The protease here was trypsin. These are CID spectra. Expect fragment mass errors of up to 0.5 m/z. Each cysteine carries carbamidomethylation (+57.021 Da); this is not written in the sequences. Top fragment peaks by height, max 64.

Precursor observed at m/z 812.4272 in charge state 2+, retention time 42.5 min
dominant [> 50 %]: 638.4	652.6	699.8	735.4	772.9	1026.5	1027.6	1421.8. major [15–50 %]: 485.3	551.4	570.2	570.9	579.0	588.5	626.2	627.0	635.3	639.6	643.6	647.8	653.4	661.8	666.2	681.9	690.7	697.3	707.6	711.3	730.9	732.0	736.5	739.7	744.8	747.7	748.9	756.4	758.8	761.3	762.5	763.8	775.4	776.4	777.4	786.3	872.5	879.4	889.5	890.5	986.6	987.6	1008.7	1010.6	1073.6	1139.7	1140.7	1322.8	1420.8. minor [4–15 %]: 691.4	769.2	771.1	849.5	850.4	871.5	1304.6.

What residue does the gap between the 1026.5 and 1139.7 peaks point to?
With a residue mass of 113.1, leucine or isoleucine (L/I) matches the gap of 113.2.

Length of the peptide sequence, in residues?
Number of residues: 14.

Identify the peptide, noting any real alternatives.
- LLEEIHNHSTFVGK 99%

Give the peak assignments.
y5 = 551.4; y6 = 638.4; y7 = 775.4; y8 = 889.5; y9 = 1026.5; y10 = 1139.7; y12(2+) = 699.8; y13(2+) = 756.4; b4 = 485.3; b6 = 735.4; b7 = 849.5; b8 = 986.6; b9 = 1073.6; b12 = 1420.8; y8-18 = 871.5; b11-17 = 1304.6; b6 isotope = 736.5

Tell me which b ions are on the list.
b4, b6, b7, b8, b9 and b12.

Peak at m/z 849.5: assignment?
For m/z 849.5, the assignment is b7: the first 7 residues (LLEEIHN), charge 1+.

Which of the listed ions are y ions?
y5, y6, y7, y8, y9, y10, y12 and y13.